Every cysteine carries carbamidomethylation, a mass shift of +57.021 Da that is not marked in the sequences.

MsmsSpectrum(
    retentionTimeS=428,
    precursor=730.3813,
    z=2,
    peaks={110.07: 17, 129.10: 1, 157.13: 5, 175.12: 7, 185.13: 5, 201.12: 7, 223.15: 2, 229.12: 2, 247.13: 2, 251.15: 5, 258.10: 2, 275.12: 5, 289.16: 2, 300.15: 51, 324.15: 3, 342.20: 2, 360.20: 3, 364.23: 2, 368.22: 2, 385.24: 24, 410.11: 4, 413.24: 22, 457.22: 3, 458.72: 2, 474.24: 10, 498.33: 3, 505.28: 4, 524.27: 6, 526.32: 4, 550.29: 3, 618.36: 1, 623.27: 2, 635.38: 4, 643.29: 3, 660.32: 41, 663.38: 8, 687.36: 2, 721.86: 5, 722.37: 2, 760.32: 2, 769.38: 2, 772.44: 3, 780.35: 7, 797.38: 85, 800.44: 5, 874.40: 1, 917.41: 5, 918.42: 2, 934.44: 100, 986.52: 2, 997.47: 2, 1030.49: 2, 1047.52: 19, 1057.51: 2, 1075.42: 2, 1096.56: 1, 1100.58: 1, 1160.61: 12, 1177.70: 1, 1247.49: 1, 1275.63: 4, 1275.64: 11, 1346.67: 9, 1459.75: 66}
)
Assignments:
175.12	y1 +R
289.16	y2 +N
360.20	y3 +A
474.24	y4 +N
660.32	y5 +W
797.38	y6 +H
934.44	y7 +H
1047.52	y8 +I
524.27	y8++
1160.61	y9 +I
1275.64	y10 +D
1346.67	y11 +A
185.13	b2 +LA
300.15	b3 +D
413.24	b4 +I
526.32	b5 +I
663.38	b6 +H
800.44	b7 +H
986.52	b8 +W
457.22	y4-NH3
643.29	y5-NH3
780.35	y6-NH3
917.41	y7-NH3
1030.49	y8-NH3
157.13	a2
385.24	a4
498.33	a5
635.38	a6
721.86	precursor-NH3++
1459.75	precursor
201.12	internal DI-CO
223.15	internal IH-CO
229.12	internal DI
247.13	internal HH-CO
251.15	internal IH
275.12	internal HH
324.15	internal HW
342.20	internal DII
364.23	internal IIH
110.07	H immonium
ID: LADIIHHWNANR (prob. 99%)
Mods: none
Cleavages seen: 11 of 11
Neutral mass: 1458.748 Da
Order not fixed by the main ion series: none

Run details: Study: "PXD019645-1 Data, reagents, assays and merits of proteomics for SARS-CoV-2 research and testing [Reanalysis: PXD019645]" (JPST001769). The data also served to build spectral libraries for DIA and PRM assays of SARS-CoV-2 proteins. The sample was digested using trypsin. Measured on Orbitrap Fusion Lumos.